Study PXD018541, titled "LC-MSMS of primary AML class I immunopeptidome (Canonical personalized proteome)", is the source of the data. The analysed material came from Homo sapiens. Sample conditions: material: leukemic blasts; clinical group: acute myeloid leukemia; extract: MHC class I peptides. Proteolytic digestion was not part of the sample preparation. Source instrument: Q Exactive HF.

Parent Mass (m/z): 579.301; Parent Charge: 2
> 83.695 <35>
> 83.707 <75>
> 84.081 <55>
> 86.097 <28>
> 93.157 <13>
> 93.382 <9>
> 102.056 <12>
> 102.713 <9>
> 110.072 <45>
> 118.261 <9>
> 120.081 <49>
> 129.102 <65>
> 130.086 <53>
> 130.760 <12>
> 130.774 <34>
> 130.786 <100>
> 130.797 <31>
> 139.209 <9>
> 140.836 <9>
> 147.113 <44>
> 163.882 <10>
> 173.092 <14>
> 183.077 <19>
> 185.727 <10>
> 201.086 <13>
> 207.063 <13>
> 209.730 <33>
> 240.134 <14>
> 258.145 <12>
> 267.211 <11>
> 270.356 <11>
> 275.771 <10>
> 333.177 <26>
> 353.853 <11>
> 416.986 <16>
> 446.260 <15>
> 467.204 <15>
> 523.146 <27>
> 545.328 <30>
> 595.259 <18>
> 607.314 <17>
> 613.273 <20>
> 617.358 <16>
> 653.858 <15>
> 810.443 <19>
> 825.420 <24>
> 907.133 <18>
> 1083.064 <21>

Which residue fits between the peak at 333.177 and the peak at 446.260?
Peak-to-peak difference 113.083; matches leucine or isoleucine (L/I), residue mass 113.084.

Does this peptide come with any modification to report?
No reportable modification.

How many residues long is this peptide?
10 residues long.

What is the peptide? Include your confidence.
1. EAFHQVLGEK (confident, 99%)

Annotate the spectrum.
y1-H2O 129.10
immonium K-NH3 84.08
y1-NH3 130.09
immonium F 120.08
immonium H 110.07
y1 147.11
y5 545.33
immonium L/I 86.10
y3 333.18
b7 825.42
b5 613.27
y7 810.44
b2-H2O 183.08
b5-H2O 595.26
y4 446.26
b4-H2O 467.20
a2 173.09
b2 201.09
y2-H2O 258.15
a1 102.06